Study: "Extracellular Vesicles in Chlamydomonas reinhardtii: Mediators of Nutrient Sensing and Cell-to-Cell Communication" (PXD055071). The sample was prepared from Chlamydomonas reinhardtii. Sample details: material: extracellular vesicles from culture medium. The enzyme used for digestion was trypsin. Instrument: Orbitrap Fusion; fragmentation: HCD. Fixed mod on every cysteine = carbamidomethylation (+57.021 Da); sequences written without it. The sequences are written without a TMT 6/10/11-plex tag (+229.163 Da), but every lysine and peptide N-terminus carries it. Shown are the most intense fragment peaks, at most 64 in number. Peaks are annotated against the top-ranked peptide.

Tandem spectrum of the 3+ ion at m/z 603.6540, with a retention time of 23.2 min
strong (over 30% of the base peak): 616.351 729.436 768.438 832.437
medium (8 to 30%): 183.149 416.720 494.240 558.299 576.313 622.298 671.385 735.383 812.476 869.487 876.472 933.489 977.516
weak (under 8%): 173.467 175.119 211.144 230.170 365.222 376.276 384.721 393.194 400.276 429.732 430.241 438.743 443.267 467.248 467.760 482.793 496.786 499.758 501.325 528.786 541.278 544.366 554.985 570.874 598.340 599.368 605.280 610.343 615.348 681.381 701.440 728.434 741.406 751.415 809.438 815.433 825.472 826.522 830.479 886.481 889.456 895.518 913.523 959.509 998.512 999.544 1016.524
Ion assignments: 175.119 y1, 393.194 y3, 494.240 y4, 622.298 y5, 735.383 y6, 832.437 y7, 416.720 y7^2+, 933.489 y8, 467.248 y8^2+, 400.276 b2, 501.325 b3, 616.351 b4, 729.436 b5, 876.472 b6, 977.516 b7, 430.241 y4-64, 558.299 y5-64, 671.385 y6-64, 768.438 y7-64, 384.721 y7-64^2+, 869.487 y8-64, 1016.524 y9-64, 598.340 b4-18, 812.476 b6-64, 913.523 b7-64, 959.509 b7-18, 701.440 a5, 183.149 internal PL-28, 211.144 internal PL, 230.170 tag ion
Candidates: {"GLTDIM(+15.99)TPLQTAM(+15.99)R": "very strong, 99%"}
Calculated monoisotopic mass: 1807.9375 Da
Mass error: +1.5 ppm
Bond coverage: 11 of 13
From protein: VWFA domain-containing protein (CHLRE_08g364300v5, A0A2K3DGS4)
Location: 402-415
Taxon: Chlamydomonas reinhardtii
Neutral mass: 1807.940 Da